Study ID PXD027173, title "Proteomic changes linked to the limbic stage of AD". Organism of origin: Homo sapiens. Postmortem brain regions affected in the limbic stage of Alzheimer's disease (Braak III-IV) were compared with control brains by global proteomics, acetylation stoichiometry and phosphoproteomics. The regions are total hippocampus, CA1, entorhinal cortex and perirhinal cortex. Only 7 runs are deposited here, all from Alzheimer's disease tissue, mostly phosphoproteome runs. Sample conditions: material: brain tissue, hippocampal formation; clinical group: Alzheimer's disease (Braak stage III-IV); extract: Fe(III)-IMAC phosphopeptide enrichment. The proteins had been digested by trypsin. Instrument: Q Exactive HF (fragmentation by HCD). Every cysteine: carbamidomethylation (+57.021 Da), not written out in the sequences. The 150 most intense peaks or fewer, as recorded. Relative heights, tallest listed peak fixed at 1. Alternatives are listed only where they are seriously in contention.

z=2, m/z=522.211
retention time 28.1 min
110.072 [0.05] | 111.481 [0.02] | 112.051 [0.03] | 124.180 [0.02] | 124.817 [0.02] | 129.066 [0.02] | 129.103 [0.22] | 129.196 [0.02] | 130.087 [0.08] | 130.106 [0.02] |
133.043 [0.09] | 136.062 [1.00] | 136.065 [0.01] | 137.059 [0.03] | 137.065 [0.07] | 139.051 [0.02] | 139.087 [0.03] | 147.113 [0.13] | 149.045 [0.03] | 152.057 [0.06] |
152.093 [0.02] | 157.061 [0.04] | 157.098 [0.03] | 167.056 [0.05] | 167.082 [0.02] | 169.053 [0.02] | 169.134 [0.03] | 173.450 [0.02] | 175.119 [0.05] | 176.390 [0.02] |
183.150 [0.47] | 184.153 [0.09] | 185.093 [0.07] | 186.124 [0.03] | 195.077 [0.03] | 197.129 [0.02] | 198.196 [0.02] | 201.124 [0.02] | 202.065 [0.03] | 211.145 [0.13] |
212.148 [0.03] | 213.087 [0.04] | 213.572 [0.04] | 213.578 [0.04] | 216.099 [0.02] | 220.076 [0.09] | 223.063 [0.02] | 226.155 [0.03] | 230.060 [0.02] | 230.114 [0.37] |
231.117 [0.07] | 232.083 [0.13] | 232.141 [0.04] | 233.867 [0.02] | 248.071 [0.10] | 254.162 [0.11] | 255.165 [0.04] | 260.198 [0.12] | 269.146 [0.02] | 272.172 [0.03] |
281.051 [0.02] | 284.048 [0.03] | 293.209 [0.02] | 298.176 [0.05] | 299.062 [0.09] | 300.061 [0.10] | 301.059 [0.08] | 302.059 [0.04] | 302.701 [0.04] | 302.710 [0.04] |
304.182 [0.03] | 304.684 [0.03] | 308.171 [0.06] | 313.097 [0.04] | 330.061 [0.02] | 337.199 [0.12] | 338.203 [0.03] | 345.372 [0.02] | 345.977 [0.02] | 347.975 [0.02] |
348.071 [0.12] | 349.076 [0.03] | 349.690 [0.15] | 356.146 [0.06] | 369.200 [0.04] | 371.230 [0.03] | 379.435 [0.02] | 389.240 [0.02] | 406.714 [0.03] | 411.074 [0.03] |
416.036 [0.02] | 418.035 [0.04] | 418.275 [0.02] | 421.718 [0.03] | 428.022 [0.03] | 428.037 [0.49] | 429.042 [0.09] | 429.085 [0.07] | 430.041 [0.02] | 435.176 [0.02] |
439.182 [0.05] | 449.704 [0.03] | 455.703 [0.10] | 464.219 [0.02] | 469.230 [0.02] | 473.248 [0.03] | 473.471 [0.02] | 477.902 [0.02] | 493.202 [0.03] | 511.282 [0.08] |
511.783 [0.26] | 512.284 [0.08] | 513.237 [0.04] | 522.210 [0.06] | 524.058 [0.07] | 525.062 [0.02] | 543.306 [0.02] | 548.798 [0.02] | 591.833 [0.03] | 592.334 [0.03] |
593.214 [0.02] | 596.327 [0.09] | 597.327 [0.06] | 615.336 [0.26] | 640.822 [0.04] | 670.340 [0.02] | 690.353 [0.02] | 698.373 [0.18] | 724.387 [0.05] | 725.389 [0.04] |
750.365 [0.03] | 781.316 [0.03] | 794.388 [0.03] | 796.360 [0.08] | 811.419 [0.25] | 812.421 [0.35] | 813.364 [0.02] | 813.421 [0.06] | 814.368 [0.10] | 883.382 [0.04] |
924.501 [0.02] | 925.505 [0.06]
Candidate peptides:
#1 CST(ph)PEEIK - near certain
Elemental formula: C39H67N10O19PS
Calculated mass: 1042.4042 Da
Precursor neutral mass: 1042.407 Da
Residues the ladder does not order: P4-E5
Marked peaks:
615.336 → y5
129.103 → y1-H2O
698.373 → y6-H3PO4
349.690 → y6-H3PO4(2+)
147.113 → y1
260.198 → y2
248.071 → b2
133.043 → a1
220.076 → a2
130.087 → y1-NH3
429.085 → b3
308.171 → y5(2+)
522.210 → p(2+)
883.382 → y7
411.074 → b3-H2O
371.230 → y3-H2O
389.240 → y3
130.106 → y1-H2O+i
230.060 → b2-H2O